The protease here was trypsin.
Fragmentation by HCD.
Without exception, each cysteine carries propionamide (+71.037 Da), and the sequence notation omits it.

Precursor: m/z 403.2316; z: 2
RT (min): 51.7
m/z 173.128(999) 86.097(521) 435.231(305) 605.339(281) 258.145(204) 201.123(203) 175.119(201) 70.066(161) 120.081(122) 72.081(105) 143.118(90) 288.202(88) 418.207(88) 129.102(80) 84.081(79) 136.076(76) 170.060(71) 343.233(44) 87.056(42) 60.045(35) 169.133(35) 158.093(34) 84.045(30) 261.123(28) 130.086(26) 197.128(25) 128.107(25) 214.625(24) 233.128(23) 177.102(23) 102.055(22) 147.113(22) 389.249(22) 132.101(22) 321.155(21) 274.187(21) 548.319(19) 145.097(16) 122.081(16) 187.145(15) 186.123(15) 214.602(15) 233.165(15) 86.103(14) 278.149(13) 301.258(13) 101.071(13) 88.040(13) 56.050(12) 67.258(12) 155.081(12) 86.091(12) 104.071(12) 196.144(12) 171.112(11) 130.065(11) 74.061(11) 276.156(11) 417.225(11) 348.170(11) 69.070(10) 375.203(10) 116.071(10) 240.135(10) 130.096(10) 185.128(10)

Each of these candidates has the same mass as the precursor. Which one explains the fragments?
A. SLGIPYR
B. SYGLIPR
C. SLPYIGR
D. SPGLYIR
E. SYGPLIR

SLGIPYR, choice A. Count the b and y ions that match: 6 for A, 1 for B, 3 for C, 2 for D and 2 for E.

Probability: 90%
Peak identities:
ion	m/z
a1	60.05
imm P	70.07
imm L/I	86.10
imm Y	136.08
int. LG-CO	143.12
y1-NH3	158.09
int. LG	171.11
a2	173.13
y1	175.12
b2	201.12
int. PY-CO	233.13
b3-H2O	240.14
b3	258.15
int. PY	261.12
y2-NH3	321.16
y3-H2O	417.23
y3-NH3	418.21
y3	435.23
y4	548.32
y5	605.34